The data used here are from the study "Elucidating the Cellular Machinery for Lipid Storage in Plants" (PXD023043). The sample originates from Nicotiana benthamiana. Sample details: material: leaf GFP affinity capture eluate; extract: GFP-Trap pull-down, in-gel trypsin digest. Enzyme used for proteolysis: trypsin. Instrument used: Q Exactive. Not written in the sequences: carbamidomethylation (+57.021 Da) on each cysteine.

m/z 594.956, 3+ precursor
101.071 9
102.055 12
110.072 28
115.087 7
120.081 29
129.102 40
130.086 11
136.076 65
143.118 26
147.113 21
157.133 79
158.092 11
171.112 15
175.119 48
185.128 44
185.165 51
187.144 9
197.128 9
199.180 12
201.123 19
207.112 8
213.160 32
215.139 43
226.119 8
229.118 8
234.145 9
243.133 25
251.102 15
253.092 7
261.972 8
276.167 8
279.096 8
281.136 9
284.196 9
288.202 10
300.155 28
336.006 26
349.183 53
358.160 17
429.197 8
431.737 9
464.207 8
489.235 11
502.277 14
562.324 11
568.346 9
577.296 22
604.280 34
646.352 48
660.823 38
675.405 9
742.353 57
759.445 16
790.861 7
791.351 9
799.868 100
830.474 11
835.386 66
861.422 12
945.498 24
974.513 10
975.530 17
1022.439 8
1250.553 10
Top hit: LADYLTEREDIDSSR (almost certain)
Theoretical neutral mass: 1781.8432 Da
Backbone bonds with an ion: 10 of 14
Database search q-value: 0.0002
Assigned peaks:
101.071 9 unknown
102.055 12 immonium E
110.072 28 unknown
115.087 7 unknown
120.081 29 unknown
129.102 40 unknown
130.086 11 unknown
136.076 65 immonium Y
143.118 26 unknown
147.113 21 unknown
157.133 79 a2
158.092 11 y1-NH3
171.112 15 unknown
175.119 48 y1
185.128 44 b2
185.165 51 unknown
187.144 9 internal-LT-CO
197.128 9 internal-LT-H2O
199.180 12 unknown
201.123 19 internal-DI-CO
207.112 8 unknown
213.160 32 unknown
215.139 43 internal-LT
226.119 8 unknown
229.118 8 internal-DI
234.145 9 unknown
243.133 25 unknown
251.102 15 internal-DY-CO
253.092 7 unknown
261.972 8 unknown
276.167 8 unknown
279.096 8 internal-DY
281.136 9 unknown
284.196 9 unknown
288.202 10 unknown
300.155 28 b3
336.006 26 unknown
349.183 53 y3
358.160 17 internal-EDI
429.197 8 unknown
431.737 9 unknown
464.207 8 y4
489.235 11 y8^2
502.277 14 unknown
562.324 11 unknown
568.346 9 unknown
577.296 22 y5
604.280 34 y10^2
646.352 48 unknown
660.823 38 y11^2
675.405 9 unknown
742.353 57 y12^2
759.445 16 unknown
790.861 7 y13-H2O^2
791.351 9 y13-NH3^2
799.868 100 y13^2
830.474 11 unknown
835.386 66 y14^2
861.422 12 unknown
945.498 24 unknown
974.513 10 unknown
975.530 17 unknown
1022.439 8 unknown
1250.553 10 unknown